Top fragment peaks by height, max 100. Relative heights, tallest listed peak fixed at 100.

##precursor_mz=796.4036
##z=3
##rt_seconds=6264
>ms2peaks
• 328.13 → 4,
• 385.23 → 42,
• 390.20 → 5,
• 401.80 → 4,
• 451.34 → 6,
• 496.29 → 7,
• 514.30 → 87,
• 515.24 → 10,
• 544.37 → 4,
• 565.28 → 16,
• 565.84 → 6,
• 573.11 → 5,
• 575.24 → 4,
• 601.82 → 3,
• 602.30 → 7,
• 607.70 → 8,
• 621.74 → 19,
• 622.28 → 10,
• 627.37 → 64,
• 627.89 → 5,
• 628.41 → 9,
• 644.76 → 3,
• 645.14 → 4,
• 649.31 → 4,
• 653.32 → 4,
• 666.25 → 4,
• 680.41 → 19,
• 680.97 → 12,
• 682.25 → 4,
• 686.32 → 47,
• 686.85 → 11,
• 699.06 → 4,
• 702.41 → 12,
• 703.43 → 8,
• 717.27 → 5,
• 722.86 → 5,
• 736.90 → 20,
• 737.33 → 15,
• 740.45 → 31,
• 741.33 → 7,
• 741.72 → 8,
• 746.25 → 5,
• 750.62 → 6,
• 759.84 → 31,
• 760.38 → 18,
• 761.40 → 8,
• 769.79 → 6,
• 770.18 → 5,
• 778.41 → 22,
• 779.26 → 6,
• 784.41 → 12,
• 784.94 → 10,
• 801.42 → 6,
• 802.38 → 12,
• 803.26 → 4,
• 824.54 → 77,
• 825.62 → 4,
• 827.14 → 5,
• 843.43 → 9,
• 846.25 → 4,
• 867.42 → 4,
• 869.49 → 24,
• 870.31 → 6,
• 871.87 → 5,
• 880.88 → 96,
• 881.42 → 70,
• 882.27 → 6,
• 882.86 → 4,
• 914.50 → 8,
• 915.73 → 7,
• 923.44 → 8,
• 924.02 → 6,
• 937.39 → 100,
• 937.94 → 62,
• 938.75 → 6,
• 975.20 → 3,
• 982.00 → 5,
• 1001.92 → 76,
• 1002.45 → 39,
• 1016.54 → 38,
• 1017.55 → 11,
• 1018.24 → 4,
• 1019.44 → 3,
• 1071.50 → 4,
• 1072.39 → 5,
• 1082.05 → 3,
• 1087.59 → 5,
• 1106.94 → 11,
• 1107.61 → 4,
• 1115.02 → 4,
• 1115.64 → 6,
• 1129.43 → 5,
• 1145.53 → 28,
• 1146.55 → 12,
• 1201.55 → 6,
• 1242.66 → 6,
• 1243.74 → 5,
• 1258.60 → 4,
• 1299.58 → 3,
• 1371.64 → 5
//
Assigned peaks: 385.23 y_3, 496.29 y_4-H2O, 514.30 y_4, 515.24 y_4 isotope, 565.28 b_11++, 575.24 b_5, 621.74 b_12++, 627.37 y_5, 686.32 b_13++, 740.45 y_6, 741.33 y_6 isotope, 759.84 b_14++, 784.41 b_8-H2O or y_13-H2O++, 802.38 b_8, 803.26 b_8 isotope, 824.54 b_15++, 869.49 y_7, 870.31 y_7 isotope, 880.88 b_16++, 937.39 b_17++, 1001.92 b_18++, 1016.54 y_8, 1017.55 y_8 isotope, 1082.05 y_19++, 1106.94 b_20++, 1129.43 b_11, 1145.53 y_9, 1146.55 y_9 isotope, 1242.66 b_12, 1243.74 b_12 isotope, 1258.60 y_10, 1371.64 b_13
Candidate: SHHNVGGLPDDIEFELIEPLR
Estimated confidence: confident, 99%
Mods: none
Chemical formula: C106H163N29O34
Intensity explained: 60%
Source protein: GMP synthase [glutamine-hydrolyzing] (guaA, A0A291QE45)
Location: 357-377
Protein's organism: Streptomyces formicae
Precursor neutral mass: 2386.189 Da

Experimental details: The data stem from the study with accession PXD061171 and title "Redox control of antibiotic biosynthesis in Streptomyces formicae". Sample source (organism): Streptomyces formicae. Sample conditions: material: whole-cell biomass; medium: SFM agar; time: 5 days growth. Proteins were cut into peptides with trypsin. Instrument: Orbitrap Eclipse (fragmentation by CID). Expect fragment mass errors of up to 0.5 m/z.